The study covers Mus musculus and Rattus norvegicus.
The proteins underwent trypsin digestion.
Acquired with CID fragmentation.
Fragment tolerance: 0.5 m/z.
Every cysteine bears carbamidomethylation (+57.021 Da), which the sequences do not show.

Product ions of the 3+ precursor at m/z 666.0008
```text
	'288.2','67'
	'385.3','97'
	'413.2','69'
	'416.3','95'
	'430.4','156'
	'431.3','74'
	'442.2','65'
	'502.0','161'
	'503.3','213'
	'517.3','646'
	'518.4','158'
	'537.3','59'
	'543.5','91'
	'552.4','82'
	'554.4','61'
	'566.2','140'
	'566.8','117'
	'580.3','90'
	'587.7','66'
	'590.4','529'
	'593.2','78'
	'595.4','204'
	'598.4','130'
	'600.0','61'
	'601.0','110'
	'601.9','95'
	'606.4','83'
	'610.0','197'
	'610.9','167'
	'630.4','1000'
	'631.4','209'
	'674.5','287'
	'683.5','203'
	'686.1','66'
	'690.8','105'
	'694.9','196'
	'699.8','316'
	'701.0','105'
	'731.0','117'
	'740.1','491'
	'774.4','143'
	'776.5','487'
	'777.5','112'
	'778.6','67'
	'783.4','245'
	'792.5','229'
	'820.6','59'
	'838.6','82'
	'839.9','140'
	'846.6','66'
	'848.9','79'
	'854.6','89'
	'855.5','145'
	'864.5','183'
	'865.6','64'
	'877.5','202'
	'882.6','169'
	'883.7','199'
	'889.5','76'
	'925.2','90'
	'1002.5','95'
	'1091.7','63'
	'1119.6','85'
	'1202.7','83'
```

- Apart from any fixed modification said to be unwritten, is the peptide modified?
  Yes, record oxidation on M8.

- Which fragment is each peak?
  416.3 [y3 +LQR] | 503.3 [y4 +S] | 590.4 [y5 +S] | 776.5 [y6 +W] | 877.5 [y7 +T] | 699.8 [y11++] | 792.5 [y13++ +GQ] | 848.9 [y14++ +I] | 413.2 [b4] | 598.4 [b6 +GQ] | 846.6 [b8 +TM[Oxidation]] | 1119.6 [b10 +SW] | 783.4 [y13-H2O++] | 889.5 [y15-H2O++] | 1202.7 [b11-H2O] | 694.9 [b12-H2O++] | 838.6 [b15-H2O++] | 385.3 [a4] | 777.5 [y6 M+1]

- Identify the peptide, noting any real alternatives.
  ISVIGQTM[Oxidation]SWTWSSLQR, very strong

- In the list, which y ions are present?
  y3, y4, y5, y6, y7, y11, y13 and y14.

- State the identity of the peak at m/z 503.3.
  m/z 503.3, ion y4, the last 4 residues (SLQR), charge 1+.

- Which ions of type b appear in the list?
  b4, b6, b8 and b10.

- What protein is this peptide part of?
  Leucine-rich repeat transmembrane neuronal protein 3 (Lrrtm3, Q8BZ81, Mus musculus), residues 241 to 257 (shared; other genes: 1).